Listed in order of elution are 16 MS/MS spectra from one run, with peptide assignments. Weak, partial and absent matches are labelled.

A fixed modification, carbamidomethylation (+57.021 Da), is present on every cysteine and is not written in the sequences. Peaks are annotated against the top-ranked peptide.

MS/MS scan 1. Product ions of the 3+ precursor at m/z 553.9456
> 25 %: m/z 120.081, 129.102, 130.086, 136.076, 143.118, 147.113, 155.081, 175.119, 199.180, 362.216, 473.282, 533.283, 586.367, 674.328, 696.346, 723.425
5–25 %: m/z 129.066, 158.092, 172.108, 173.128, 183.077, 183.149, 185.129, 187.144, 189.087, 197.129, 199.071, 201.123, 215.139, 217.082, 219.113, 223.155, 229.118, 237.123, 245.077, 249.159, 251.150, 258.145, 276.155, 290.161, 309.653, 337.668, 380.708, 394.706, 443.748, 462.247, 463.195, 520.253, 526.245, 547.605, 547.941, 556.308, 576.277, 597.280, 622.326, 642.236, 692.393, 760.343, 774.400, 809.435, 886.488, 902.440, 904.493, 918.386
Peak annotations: 175.119 is y1+; 473.282 is y4+; 586.367 is y5+; 723.425 is y6+; 362.216 is y6++; 886.488 is y7+; 443.748 is y7++; 622.326 is y10++; 158.092 is y1-NH3+; 183.077 is b2-NH3+; 642.236 is b6-H2O+; 918.386 is b8-H2O+; 172.108 is a2+; 547.605 is precursor-H2O+++; 136.076 is imm Y; 547.941 is precursor-H2O+++ M+1
Sequences that fit:
* QASEDELYHLAVQR with an M+1 precursor | good
Modified residues: none | Backbone bonds with an ion: 6 of 13 | Protein's organism: Aliivibrio salmonicida | Stretches of unproven order: Q1-E4, D5-L7, A11-Q13

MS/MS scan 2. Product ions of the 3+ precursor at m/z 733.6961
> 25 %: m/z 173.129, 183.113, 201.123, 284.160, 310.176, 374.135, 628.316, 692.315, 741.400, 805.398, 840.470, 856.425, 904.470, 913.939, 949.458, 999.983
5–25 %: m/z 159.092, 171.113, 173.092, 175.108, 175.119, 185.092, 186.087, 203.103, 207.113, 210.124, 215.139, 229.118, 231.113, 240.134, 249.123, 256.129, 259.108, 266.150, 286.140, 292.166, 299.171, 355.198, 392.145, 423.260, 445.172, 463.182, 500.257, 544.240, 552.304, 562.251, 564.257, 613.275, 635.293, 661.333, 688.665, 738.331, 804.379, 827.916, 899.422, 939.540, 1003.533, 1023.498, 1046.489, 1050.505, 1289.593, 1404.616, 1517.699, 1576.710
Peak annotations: 310.176 is y2+; 423.260 is y3+; 552.304 is y4+; 1023.498 is y9+; 827.916 is y14++; 856.425 is y15++; 913.939 is y16++; 999.983 is y18++; 1050.505 is y19++; 201.123 is b2+; 292.166 is y2-H2O+; 183.113 is b2-H2O+; 284.160 is b3-H2O+; 355.198 is b4-H2O+; 628.316 is b12-H2O++; 173.129 is a2+; 173.092 is int(TA); 175.108 is int(TT-CO); 185.092 is int(PS); 203.103 is int(TT); 159.092 is imm W
Sequences that fit:
* VTTAN(+0.98)GWFAARPSGTEEIYK | firm
Modified residues: deamidation on N5 | Mass error: +0.9 ppm | Backbone bonds with an ion: 9 of 19 | Protein's organism: Aliivibrio salmonicida | Stretches of unproven order: T3-A4, W7-R11, P12-E16, Y19-K20

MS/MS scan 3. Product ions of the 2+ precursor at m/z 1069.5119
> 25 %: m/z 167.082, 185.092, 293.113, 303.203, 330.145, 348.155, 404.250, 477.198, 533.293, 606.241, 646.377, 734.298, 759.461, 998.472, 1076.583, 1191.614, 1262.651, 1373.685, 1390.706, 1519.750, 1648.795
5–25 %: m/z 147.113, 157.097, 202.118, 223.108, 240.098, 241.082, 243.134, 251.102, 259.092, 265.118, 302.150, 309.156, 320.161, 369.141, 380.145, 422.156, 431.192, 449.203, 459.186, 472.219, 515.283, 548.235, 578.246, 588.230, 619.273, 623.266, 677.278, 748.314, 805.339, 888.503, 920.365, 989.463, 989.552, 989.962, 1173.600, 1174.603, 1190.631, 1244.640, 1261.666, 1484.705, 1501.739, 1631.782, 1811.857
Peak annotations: 147.113 is y1+; 303.203 is y3+; 404.250 is y4+; 533.293 is y5+; 646.377 is y6+; 759.461 is y7+; 888.503 is y8+; 989.552 is y9+; 1076.583 is y10+; 1191.614 is y11+; 1262.651 is y12+; 1390.706 is y13+; 1519.750 is y14+; 1648.795 is y15+; 1811.857 is y16+; 998.472 is y18++; 619.273 is b6+; 748.314 is b7+; 515.283 is y5-H2O+; 1173.600 is y11-H2O+; 1244.640 is y12-H2O+; 1373.685 is y13-NH3+; 1501.739 is y14-H2O+; 989.463 is y18-H2O++; 989.962 is y18-NH3++; 309.156 is b4-H2O+; 472.219 is b5-H2O+; 157.097 is int(GV); 167.082 is int(PS-H2O); 185.092 is int(PS); 223.108 is int(SY-CO); 241.082 is int(EE-H2O); 243.134 is int(EL); 251.102 is int(SY); 259.092 is int(EE); 265.118 is int(YE-CO); 293.113 is int(YE); 330.145 is int(PSY-H2O); 348.155 is int(PSY); 380.145 is int(SYE); 422.156 is int(YEE); 477.198 is int(PSYE); 606.241 is int(PSYEE); 734.298 is int(PSYEEQ); 1174.603 is y11-H2O+ M+1
Sequences that fit:
* AAPSYEEQAN(+0.98)STELLETGVK | good
* AAPSYEEQ(+0.98)ANSTELLETGVK | speculative
Same sequence; the site is what is uncertain.
Modified residues: deamidation on N10 | Mass error: +1.4 ppm | Backbone bonds with an ion: 16 of 19 | Protein's organism: Aliivibrio salmonicida | Stretches of unproven order: P3-S4, G18-V19

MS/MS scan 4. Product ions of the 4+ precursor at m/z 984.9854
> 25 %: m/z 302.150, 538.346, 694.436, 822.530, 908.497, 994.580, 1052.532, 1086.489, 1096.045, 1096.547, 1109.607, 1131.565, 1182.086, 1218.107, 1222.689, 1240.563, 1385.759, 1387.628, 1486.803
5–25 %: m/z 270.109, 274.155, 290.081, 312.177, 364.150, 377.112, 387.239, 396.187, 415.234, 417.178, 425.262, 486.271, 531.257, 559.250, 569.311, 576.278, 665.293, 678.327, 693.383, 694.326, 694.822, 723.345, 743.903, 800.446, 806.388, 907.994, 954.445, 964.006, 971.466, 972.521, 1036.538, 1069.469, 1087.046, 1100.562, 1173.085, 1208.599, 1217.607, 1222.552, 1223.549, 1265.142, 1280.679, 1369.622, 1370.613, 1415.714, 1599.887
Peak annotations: 312.177 is y2+; 425.262 is y3+; 538.346 is y4+; 694.436 is y6+; 822.530 is y7+; 994.580 is y9+; 1109.607 is y10+; 1222.689 is y11+; 1385.759 is y12+; 693.383 is y12++; 1486.803 is y13+; 743.903 is y13++; 1599.887 is y14+; 800.446 is y14++; 907.994 is y16++; 972.521 is y17++; 1052.532 is y18++; 1096.045 is y19++; 1131.565 is y20++; 1182.086 is y21++; 1217.607 is y22++; 576.278 is b6+; 723.345 is b7+; 971.466 is b9+; 1086.489 is b10+; 1240.563 is b12+; 1387.628 is b13+; 964.006 is y17-NH3++; 1087.046 is y19-H2O++; 1173.085 is y21-H2O++; 1208.599 is y22-H2O++; 1265.142 is y23-H2O++; 1415.714 is y26-H2O++; 396.187 is b5-NH3+; 559.250 is b6-NH3+; 806.388 is b8-H2O+; 1069.469 is b10-NH3+; 1222.552 is b12-H2O+; 1369.622 is b13-H2O+; 1370.613 is b13-NH3+; 270.109 is int(DPG); 290.081 is int(CE); 302.150 is int(PGF); 364.150 is int(TFD); 377.112 is int(SCE); 415.234 is int(PGFL); 417.178 is int(FDPG); 486.271 is int(PGFLA); 908.497 is y16++ M+1; 1096.547 is y19++ M+1; 1218.107 is y22++ M+1; 1223.549 is b12-H2O+ M+1
Sequences that fit:
* LGANGYFTFDPGFLATASCESQITYIDGDKGVLLHR with an M+3 precursor | firm
Modified residues: only the fixed ones | Backbone bonds with an ion: 24 of 35 | Protein's organism: Aliivibrio salmonicida | Stretches of unproven order: L1-Y6, T8-F9, P11-G12, S21-Q22, G28-D29, G31-V32, H35-R36

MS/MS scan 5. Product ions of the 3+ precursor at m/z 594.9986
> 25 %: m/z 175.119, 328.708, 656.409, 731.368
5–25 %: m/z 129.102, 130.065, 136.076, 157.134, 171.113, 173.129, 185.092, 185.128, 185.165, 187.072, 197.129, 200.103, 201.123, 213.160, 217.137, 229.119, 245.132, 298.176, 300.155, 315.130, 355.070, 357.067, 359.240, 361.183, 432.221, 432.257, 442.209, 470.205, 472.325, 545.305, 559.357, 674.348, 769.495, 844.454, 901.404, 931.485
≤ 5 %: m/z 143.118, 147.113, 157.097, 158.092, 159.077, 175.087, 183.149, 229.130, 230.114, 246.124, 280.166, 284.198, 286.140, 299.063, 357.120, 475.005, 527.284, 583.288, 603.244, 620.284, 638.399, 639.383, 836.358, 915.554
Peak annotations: 175.119 is y1+; 359.240 is y3+; 472.325 is y4+; 559.357 is y5+; 656.409 is y6+; 328.708 is y6++; 769.495 is y7+; 213.160 is b2+; 284.198 is b3+; 527.284 is b5+; 901.404 is b8+; 158.092 is y1-NH3+; 229.130 is y2-NH3+; 638.399 is y6-H2O+; 639.383 is y6-NH3+; 185.165 is a2+; 143.118 is int(VA-CO); 157.097 is int(PS-CO); 157.134 is int(LA-CO); 171.113 is int(VA); 173.129 is int(SL-CO); 185.092 is int(PS); 185.128 is int(LA); 200.103 is int(AQ); 201.123 is int(SL); 280.166 is int(IPS-H2O); 286.140 is int(DGI); 298.176 is int(IPS); 315.130 is int(AQD)
Sequences that fit:
* IVAQDW(+15.99)DGIIPSLLAR | fair

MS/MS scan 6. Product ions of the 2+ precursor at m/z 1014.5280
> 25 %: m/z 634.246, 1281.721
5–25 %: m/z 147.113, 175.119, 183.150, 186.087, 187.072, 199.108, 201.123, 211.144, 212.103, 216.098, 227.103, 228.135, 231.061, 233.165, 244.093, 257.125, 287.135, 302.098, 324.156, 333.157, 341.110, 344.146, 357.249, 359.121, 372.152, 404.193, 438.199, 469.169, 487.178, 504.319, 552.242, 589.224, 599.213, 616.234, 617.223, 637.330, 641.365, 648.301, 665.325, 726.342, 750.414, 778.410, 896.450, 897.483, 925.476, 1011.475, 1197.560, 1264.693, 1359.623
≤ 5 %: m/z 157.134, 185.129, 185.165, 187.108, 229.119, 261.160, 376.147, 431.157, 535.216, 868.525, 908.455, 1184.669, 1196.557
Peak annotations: 147.113 is y1+; 357.249 is y3+; 504.319 is y4+; 1184.669 is y10+; 1281.721 is y11+; 641.365 is y11++; 231.061 is b2+; 302.098 is b3+; 359.121 is b4+; 487.178 is b5+; 634.246 is b6+; 1264.693 is y11-NH3+; 341.110 is b4-H2O+; 469.169 is b5-H2O+; 616.234 is b6-H2O+; 617.223 is b6-NH3+; 183.150 is int(IP-CO); 186.087 is int(GQ); 187.072 is int(DA); 199.108 is int(PE-CO); 211.144 is int(IP); 216.098 is int(EN-CO); 227.103 is int(PE); 228.135 is int(NI); 233.165 is int(FI-CO); 244.093 is int(EN); 257.125 is int(AGQ); 261.160 is int(FI); 324.156 is int(PPE); 333.157 is int(GQF); 372.152 is int(DAGQ); 404.193 is int(AGQF); 438.199 is int(PPEN); 552.242 is int(PPENN); 665.325 is int(PPENNI)
Sequences that fit:
* DDAGQFIPPENNIIFPLK | firm
Modified residues: none | Mass error: +2.5 ppm | Backbone bonds with an ion: 10 of 17 | Protein's organism: Aliivibrio salmonicida | Stretches of unproven order: P9-I14, P16-L17

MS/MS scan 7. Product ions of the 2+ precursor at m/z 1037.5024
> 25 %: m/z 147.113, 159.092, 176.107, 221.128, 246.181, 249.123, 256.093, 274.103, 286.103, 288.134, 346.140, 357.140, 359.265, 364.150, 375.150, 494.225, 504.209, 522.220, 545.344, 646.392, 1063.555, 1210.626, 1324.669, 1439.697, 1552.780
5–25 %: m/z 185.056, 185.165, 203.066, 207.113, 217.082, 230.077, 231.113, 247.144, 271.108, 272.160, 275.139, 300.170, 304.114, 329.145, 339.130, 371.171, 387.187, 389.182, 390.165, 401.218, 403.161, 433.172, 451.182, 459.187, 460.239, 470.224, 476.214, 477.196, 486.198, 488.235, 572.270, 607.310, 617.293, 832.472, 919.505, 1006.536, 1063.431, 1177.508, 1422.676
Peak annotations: 147.113 is y1+; 246.181 is y2+; 359.265 is y3+; 545.344 is y4+; 646.392 is y5+; 832.472 is y6+; 919.505 is y7+; 1006.536 is y8+; 1063.555 is y9+; 1210.626 is y10+; 1324.669 is y11+; 1439.697 is y12+; 1552.780 is y13+; 249.123 is b2+; 364.150 is b3+; 451.182 is b4+; 522.220 is b5+; 1422.676 is y12-NH3+; 231.113 is b2-H2O+; 346.140 is b3-H2O+; 433.172 is b4-H2O+; 504.209 is b5-H2O+; 617.293 is b6-H2O+; 221.128 is a2+; 494.225 is a5+; 185.056 is int(DS-H2O); 203.066 is int(DS); 217.082 is int(TD); 230.077 is int(N(+0.98)N); 256.093 is int(DSA-H2O); 272.160 is int(SAI); 274.103 is int(DSA); 286.103 is int(TDS-H2O); 288.134 is int(WT); 300.170 is int(WL); 304.114 is int(TDS); 375.150 is int(TDSA); 387.187 is int(DSAI); 401.218 is int(TWL); 159.092 is imm W
Sequences that fit:
* FTDSAIN(+0.98)NFGSSWTWLVK | good
Modified residues: deamidation on N7 | Mass error: +2.8 ppm | Backbone bonds with an ion: 16 of 17 | Protein's organism: Aliivibrio salmonicida | Stretches of unproven order: F1-T2

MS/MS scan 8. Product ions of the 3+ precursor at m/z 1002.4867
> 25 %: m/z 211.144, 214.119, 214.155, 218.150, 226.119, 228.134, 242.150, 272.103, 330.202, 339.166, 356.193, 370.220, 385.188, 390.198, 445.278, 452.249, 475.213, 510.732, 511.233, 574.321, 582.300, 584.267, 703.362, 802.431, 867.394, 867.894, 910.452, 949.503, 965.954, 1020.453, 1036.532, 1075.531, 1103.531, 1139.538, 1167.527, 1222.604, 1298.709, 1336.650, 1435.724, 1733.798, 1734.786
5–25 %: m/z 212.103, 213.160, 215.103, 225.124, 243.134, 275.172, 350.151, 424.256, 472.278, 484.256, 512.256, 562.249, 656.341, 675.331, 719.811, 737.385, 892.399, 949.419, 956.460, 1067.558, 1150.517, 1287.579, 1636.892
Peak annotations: 218.150 is y2+; 275.172 is y3+; 390.198 is y4+; 562.249 is y6+; 675.331 is y7+; 1150.517 is y11+; 1287.579 is y12+; 867.394 is y16++; 243.134 is b2+; 225.124 is b2-H2O+; 339.166 is b3-H2O+; 452.249 is b4-H2O+; 867.894 is y16++ M+1
Sequences that fit:
* Q(+0.98)INIYEALGAPVPMFAHCAMILGDDGAK with an M+2 precursor | tentative
* QINIYEALGAPVPMFAHCAMILGDDGAK with an M+3 precursor | speculative
* QIN(+0.98)IYEALGAPVPMFAHCAMILGDDGAK with an M+2 precursor | speculative
The extra dalton could be deamidation or an isotope peak.
Protein's organism: Aliivibrio salmonicida

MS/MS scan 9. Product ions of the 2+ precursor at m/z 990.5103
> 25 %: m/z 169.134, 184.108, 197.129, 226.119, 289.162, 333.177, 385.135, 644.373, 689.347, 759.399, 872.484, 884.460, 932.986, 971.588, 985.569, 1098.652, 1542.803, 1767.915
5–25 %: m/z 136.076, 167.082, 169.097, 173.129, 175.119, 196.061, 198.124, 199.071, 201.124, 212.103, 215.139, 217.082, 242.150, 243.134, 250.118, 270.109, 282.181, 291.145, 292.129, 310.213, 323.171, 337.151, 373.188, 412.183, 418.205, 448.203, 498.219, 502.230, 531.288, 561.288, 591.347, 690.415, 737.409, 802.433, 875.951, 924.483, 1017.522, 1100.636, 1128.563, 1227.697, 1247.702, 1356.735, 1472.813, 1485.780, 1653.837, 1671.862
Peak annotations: 175.119 is y1+; 289.162 is y2+; 418.205 is y3+; 531.288 is y4+; 644.373 is y5+; 759.399 is y6+; 872.484 is y7+; 985.569 is y8+; 1098.652 is y9+; 1227.697 is y10+; 1356.735 is y11+; 1485.780 is y12+; 1542.803 is y13+; 1767.915 is y15+; 884.460 is y15++; 932.986 is y16++; 212.103 is b2+; 1653.837 is y14-NH3+; 875.951 is y15-NH3++; 291.145 is b3-H2O+; 292.129 is b3-NH3+; 184.108 is a2+; 198.124 is int(PQ-CO); 215.139 is int(EL-CO); 226.119 is int(PQ); 243.134 is int(EL); 323.171 is int(PPQ); 412.183 is int(PQGE)
Sequences that fit:
* NPPQGEEELLLDLLENR with an M+1 precursor | firm
Modified residues: none | Backbone bonds with an ion: 15 of 16 | Protein's organism: Aliivibrio salmonicida | Stretches of unproven order: P3-Q4

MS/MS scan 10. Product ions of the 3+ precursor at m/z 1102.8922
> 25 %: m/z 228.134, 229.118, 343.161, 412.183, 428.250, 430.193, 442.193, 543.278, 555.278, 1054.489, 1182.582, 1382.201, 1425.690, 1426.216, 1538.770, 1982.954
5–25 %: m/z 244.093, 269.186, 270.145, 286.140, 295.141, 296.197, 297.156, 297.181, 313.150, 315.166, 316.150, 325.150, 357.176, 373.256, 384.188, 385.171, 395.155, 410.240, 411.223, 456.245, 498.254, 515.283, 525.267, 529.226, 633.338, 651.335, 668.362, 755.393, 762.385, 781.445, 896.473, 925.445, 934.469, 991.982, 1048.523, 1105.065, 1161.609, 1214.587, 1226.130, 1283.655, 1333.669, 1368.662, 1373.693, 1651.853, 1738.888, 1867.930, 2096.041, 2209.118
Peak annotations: 373.256 is y3+; 633.338 is y5+; 762.385 is y6+; 925.445 is y7+; 1054.489 is y8+; 1182.582 is y9+; 1368.662 is y10+; 1425.690 is y11+; 1538.770 is y12+; 1651.853 is y13+; 1738.888 is y14+; 1867.930 is y15+; 934.469 is y15++; 1982.954 is y16+; 991.982 is y16++; 2096.041 is y17+; 1048.523 is y17++; 2209.118 is y18+; 1105.065 is y18++; 1161.609 is y19++; 1226.130 is y20++; 1333.669 is y22++; 1382.201 is y23++; 228.134 is b3+; 343.161 is b4+; 456.245 is b5+; 543.278 is b6+; 1373.693 is y23-NH3++; 325.150 is b4-H2O+; 525.267 is b6-H2O+; 315.166 is a4+; 428.250 is a5+; 515.283 is a6+; 229.118 is int(LD); 244.093 is int(NE); 286.140 is int(GLD); 295.141 is int(PTN-H2O); 313.150 is int(PTN); 316.150 is int(DLS); 357.176 is int(NEL); 442.193 is int(PTNE); 555.278 is int(PTNEL); 668.362 is int(PTNELL)
Sequences that fit:
* GGLDLSPTNELLIDESLIGWKEYEMEVVR with an M+1 precursor | good
Modified residues: none | Backbone bonds with an ion: 22 of 28 | Protein's organism: Aliivibrio salmonicida | Stretches of unproven order: G1-L3, T8-N9, M25-E26, V27-R29

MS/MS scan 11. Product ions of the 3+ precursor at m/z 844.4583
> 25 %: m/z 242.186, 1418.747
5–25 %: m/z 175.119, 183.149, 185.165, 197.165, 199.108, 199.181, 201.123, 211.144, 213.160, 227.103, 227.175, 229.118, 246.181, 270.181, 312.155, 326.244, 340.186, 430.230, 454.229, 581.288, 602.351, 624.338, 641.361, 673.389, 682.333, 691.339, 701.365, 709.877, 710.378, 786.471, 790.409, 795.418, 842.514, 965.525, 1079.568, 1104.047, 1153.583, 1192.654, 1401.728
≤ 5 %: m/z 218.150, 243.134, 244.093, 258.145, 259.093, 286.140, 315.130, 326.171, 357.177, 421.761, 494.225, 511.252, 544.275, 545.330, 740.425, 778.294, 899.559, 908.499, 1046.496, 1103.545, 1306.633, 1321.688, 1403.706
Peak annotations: 246.181 is y2+; 545.330 is y5+; 602.351 is y6+; 673.389 is y7+; 786.471 is y8+; 899.559 is y9+; 213.160 is b2+; 641.361 is b7+; 740.425 is b8+; 624.338 is b7-NH3+; 185.165 is a2+
Sequences that fit:
* VISAGNVVTGDM(+15.99)VEELILAGADIVK with an M+2 precursor | good
Modified residues: oxidation on M12 | Backbone bonds with an ion: 9 of 24 | Protein's organism: Aliivibrio salmonicida | Stretches of unproven order: V1-I2, S3-V7, T9-L16, A21-I23, V24-K25

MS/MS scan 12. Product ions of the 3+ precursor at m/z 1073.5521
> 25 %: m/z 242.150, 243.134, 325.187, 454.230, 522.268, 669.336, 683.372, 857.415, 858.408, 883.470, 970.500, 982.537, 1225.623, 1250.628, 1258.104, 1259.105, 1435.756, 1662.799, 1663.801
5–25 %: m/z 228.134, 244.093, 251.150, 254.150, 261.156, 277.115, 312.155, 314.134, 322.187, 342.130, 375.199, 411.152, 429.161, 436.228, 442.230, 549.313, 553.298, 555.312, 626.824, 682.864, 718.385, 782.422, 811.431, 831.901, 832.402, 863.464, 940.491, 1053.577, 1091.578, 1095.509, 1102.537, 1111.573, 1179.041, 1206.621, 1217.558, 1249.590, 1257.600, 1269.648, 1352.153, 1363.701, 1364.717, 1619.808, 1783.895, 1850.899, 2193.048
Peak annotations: 261.156 is y2+; 375.199 is y3+; 522.268 is y4+; 669.336 is y5+; 782.422 is y6+; 883.470 is y7+; 442.230 is y7++; 982.537 is y8+; 1111.573 is y9+; 1225.623 is y10+; 1435.756 is y12+; 718.385 is y12++; 1783.895 is y15+; 1250.628 is b12+; 1363.701 is b13+; 1619.808 is b16+; 322.187 is int(ALH); 325.187 is int(PIN); 436.228 is int(NALH); 454.230 is int(PINE); 553.298 is int(PINEV)
Sequences that fit:
* SDGQSNLLNALHIAANYPINEVTLFFNNK with an M+1 precursor | firm
Modified residues: none | Backbone bonds with an ion: 14 of 28 | Protein's organism: Aliivibrio salmonicida | Stretches of unproven order: S1-H12, A15-N16, P18-I19, N28-K29

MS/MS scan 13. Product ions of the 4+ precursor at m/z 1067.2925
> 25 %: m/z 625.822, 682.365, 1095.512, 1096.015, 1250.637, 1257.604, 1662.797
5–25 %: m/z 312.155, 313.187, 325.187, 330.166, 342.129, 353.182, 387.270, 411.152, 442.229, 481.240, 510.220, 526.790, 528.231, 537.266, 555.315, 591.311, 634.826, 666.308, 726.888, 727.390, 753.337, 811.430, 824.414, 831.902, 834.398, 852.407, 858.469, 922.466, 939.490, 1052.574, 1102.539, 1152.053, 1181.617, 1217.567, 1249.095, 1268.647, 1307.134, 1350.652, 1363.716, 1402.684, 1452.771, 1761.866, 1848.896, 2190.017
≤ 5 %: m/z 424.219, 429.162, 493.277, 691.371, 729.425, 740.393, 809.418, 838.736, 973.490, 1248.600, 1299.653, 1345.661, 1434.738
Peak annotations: 387.270 is y3+; 729.425 is y6+; 858.469 is y7+; 973.490 is y8+; 1102.539 is y9+; 1217.567 is y10+; 1345.661 is y11+; 1402.684 is y12+; 1662.797 is y14+; 831.902 is y14++; 1761.866 is y15+; 1848.896 is y16+; 2190.017 is y19+; 1095.512 is y19++; 1152.053 is y20++; 1257.604 is y22++; 838.736 is y22+++; 1307.134 is y23++; 1350.652 is y24++; 313.187 is b4+; 442.229 is b5+; 555.315 is b6+; 811.430 is b8+; 939.490 is b9+; 1052.574 is b10+; 1181.617 is b11+; 1268.647 is b12+; 1452.771 is b14+; 1248.600 is y22-H2O++; 1249.095 is y22-NH3++; 424.219 is b5-H2O+; 922.466 is b9-NH3+; 1250.637 is b12-H2O+; 1363.716 is b13-H2O+; 312.155 is int(IES-H2O); 325.187 is int(PNL); 330.166 is int(IES); 342.129 is int(PDE); 429.162 is int(PDES); 528.231 is int(PDESV); 537.266 is int(PNLPD); 666.308 is int(PNLPDE); 1096.015 is y19++ M+1
Sequences that fit:
* AGLAELQQQIESIALSVPNLPDESVPYGKDEDENVEVLR with an M+1 precursor | firm
Modified residues: none | Backbone bonds with an ion: 25 of 38 | Protein's organism: Aliivibrio salmonicida | Stretches of unproven order: A1-A4, I13-A14, P18-N19, P21-E23, P26-Y27, N34-E36, V37-R39

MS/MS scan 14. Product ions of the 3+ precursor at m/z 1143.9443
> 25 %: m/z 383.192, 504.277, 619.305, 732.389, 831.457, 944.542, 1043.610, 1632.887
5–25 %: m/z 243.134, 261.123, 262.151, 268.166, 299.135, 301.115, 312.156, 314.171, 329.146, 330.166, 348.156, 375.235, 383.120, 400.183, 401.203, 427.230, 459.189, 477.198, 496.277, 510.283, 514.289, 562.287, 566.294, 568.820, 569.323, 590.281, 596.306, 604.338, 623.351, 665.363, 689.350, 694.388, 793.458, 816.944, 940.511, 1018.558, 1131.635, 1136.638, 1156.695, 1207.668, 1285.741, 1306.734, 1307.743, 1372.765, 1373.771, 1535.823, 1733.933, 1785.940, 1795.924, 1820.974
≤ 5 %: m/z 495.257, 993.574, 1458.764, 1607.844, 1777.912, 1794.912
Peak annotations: 262.151 is y2+; 375.235 is y3+; 504.277 is y4+; 619.305 is y5+; 732.389 is y6+; 831.457 is y7+; 944.542 is y8+; 1043.610 is y9+; 1156.695 is y10+; 1285.741 is y11+; 1372.765 is y12+; 1632.887 is y14+; 816.944 is y14++; 1733.933 is y15+; 1820.974 is y16+; 314.171 is b3+; 401.203 is b4+; 514.289 is b5+; 940.511 is b9+; 1136.638 is b11+; 568.820 is b11++; 1207.668 is b12+; 604.338 is b12++; 1306.734 is b13+; 1794.912 is b19+; 383.192 is b4-H2O+; 496.277 is b5-H2O+; 510.283 is b10-H2O++; 1777.912 is b19-NH3+; 243.134 is int(EL); 261.123 is int(PY); 268.166 is int(PVA); 299.135 is int(PNS); 301.115 is int(GGDA); 312.156 is int(ELS-H2O); 329.146 is int(VGGD); 330.166 is int(ELS); 348.156 is int(PYS); 427.230 is int(KPNS); 477.198 is int(PYSE); 495.257 is int(PNSPV); 566.294 is int(PNSPVA); 590.281 is int(PYSEI); 689.350 is int(PYSEIV); 569.323 is b11++ M+1; 1307.743 is b13+ M+1; 1373.771 is y12+ M+1; 1795.924 is b19+ M+1
Sequences that fit:
* AELSIKPNSPVAVGGDASTPYSEIVLVLDELSR with an M+3 precursor | firm
Modified residues: none | Backbone bonds with an ion: 21 of 32 | Protein's organism: Aliivibrio salmonicida | Stretches of unproven order: A1-L3, K6-S9, P10-V11, G14-A17, P20-Y21, S32-R33

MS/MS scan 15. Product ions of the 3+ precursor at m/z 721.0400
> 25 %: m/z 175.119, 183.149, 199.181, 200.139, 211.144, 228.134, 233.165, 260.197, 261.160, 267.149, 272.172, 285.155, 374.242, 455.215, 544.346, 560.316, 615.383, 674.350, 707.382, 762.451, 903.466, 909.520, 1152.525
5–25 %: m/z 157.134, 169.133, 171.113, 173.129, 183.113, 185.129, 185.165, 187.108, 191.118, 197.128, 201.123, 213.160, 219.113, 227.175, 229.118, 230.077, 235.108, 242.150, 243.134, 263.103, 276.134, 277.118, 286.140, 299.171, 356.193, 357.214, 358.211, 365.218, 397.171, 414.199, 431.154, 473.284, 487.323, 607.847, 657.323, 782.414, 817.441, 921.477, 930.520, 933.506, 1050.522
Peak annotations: 260.197 is y2+; 487.323 is y4+; 544.346 is y5+; 615.383 is y6+; 762.451 is y7+; 909.520 is y8+; 261.160 is b2+; 374.242 is b3+; 674.350 is b6+; 1152.525 is b10+; 357.214 is y3-NH3+; 657.323 is b6-NH3+; 233.165 is a2+; 242.150 is int(AGL); 276.134 is int(FAG); 285.155 is int(GLN); 299.171 is int(LAN); 356.193 is int(AGLN); 414.199 is int(LAND)
Sequences that fit:
* FILANDFESDVFFAGLNLK with an M+1 precursor | firm
Modified residues: none | Backbone bonds with an ion: 10 of 18 | Protein's organism: Aliivibrio salmonicida | Stretches of unproven order: F1-I2, A4-D6, F7-D10, L16-N17, L18-K19

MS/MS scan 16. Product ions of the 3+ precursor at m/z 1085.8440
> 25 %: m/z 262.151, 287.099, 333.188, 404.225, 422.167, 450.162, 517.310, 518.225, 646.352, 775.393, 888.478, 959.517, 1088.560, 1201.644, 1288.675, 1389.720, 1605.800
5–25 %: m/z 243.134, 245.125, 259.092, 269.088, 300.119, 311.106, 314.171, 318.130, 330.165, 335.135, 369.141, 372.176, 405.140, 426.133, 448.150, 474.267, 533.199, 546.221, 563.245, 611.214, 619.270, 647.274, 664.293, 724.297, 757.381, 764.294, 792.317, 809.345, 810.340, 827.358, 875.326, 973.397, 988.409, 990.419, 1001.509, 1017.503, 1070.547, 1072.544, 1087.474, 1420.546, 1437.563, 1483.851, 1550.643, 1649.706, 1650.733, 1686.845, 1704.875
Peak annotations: 262.151 is y2+; 333.188 is y3+; 404.225 is y4+; 517.310 is y5+; 646.352 is y6+; 775.393 is y7+; 888.478 is y8+; 959.517 is y9+; 1088.560 is y10+; 1201.644 is y11+; 1288.675 is y12+; 1389.720 is y13+; 1605.800 is y15+; 1704.875 is y16+; 287.099 is b3+; 450.162 is b4+; 563.245 is b5+; 664.293 is b6+; 827.358 is b7+; 990.419 is b8+; 1437.563 is b12+; 1550.643 is b13+; 1649.706 is b14+; 245.125 is y2-NH3+; 757.381 is y7-H2O+; 1070.547 is y10-H2O+; 1686.845 is y16-H2O+; 269.088 is b3-H2O+; 546.221 is b5-NH3+; 809.345 is b7-H2O+; 973.397 is b8-NH3+; 1420.546 is b12-NH3+; 422.167 is a4+; 243.134 is int(IE); 259.092 is int(EE); 300.119 is int(SET-H2O); 311.106 is int(YM(+15.99)); 314.171 is int(IEA); 318.130 is int(SET); 330.165 is int(SIE); 335.135 is int(GNY); 372.176 is int(LEE); 426.133 is int(YM(+15.99)D); 448.150 is int(M(+15.99)DGQ)
Sequences that fit:
* DGNYITYYM(+15.99)DGQIVSETSIEALEELAASR with an M+1 precursor | firm
Modified residues: oxidation on M9 | Backbone bonds with an ion: 21 of 28 | Protein's organism: Aliivibrio salmonicida | Stretches of unproven order: D1-N3, M9-Q12, S15-E16, S28-R29

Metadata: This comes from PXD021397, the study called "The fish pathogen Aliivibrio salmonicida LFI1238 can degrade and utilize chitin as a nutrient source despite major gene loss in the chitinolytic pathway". The sample was sourced from Aliivibrio salmonicida LFI1238. Recorded for this sample: strain: LFI1238; medium: minimal medium with 1% beta-chitin as sole carbon source; time: mid-exponential phase. Proteins were digested with trypsin. Fragmentation: HCD; instrument: Q Exactive.